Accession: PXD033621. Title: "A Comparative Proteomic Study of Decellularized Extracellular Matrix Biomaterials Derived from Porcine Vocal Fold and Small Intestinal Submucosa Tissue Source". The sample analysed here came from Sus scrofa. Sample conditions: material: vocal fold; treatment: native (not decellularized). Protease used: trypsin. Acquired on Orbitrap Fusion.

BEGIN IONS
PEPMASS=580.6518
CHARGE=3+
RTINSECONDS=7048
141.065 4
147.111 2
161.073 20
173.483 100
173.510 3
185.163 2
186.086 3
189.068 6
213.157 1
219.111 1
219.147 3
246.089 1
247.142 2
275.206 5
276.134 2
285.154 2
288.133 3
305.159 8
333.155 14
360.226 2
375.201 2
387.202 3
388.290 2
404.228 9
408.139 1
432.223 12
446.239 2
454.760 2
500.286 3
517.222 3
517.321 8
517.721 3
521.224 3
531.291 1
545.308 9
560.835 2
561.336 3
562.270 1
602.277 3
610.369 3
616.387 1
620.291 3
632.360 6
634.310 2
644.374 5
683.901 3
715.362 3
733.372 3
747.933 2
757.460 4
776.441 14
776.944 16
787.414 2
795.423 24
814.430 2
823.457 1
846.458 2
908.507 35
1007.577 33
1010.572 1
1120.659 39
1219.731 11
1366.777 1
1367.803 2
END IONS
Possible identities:
* GMGGAFVLVLYDELKK | 50%
* GMGGAFVLVLYDEIKK | 50%
Fragment matches under the best match:
- y9, 1120.659
- y7, 908.507
- y8, 1007.577
- y6, 795.423
- a2, 161.073
- y14²⁺ isotope, 776.944
- y14²⁺, 776.441
- int(GGAF), 333.155
- y10, 1219.731
- y5, 632.360
- b2, 189.068
- y2, 275.206
- y10²⁺, 610.369
- b8, 733.372
- y11²⁺, 683.901
- b6, 521.224
- b8-H2O, 715.362
- int(FV-CO), 219.147
- b7-H2O, 602.277
- b7, 620.291
- int(GGA), 186.086
- int(VL-CO), 185.163
- y1, 147.111
- int(FV), 247.142
- y7-NH3²⁺, 446.239
- int(FVL), 360.226
- int(GAFV), 375.201
- y3, 388.290
- y13²⁺, 747.933
- y9²⁺, 560.835
- y7²⁺, 454.760
- b9-H2O, 814.430
- int(GAF), 276.134
- y11, 1366.777
- b3, 246.089
- int(AF), 219.111
- int(YDE), 408.139
- int(VL), 213.157